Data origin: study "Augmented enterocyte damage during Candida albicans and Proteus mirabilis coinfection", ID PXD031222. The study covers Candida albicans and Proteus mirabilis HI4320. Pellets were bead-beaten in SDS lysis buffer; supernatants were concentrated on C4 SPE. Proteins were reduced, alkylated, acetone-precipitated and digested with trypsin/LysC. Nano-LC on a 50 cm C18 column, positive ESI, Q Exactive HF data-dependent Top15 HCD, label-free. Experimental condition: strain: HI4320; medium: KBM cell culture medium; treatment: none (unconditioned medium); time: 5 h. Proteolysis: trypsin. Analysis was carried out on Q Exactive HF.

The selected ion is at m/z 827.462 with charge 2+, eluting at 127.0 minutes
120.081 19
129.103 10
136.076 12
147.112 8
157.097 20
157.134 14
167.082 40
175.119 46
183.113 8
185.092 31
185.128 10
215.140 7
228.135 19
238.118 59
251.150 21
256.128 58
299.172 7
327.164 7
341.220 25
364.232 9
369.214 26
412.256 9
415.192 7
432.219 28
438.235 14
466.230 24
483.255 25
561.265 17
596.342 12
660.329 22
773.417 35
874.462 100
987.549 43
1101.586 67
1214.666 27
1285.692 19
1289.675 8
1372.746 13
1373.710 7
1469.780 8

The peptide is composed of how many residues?
It contains 16 residues.

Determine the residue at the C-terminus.
That is arginine (R).

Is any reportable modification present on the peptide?
No reportable modification.

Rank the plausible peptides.
LAPSALNITLVEAGER
Reliability: confident, 99%

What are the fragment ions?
{"175.119": "y1 +R", "432.219": "y4 +AGE", "561.265": "y5 +E", "660.329": "y6 +V", "773.417": "y7 +L", "874.462": "y8 +T", "987.549": "y9 +I", "1101.586": "y10 +N", "1214.666": "y11 +L", "1285.692": "y12 +A", "1372.746": "y13 +S", "1469.780": "y14 +P", "185.128": "b2 +LA", "369.214": "b4 +PS", "415.192": "y4-NH3", "157.134": "a2", "341.220": "a4", "157.097": "internal PS-CO", "167.082": "internal PS-H2O", "185.092": "internal PS", "215.140": "internal IT", "228.135": "internal LN", "238.118": "internal APS-H2O", "256.128": "internal APS", "299.172": "internal ALN", "327.164": "internal APSA", "412.256": "internal ALNI", "483.255": "internal PSALN", "596.342": "internal PSALNI"}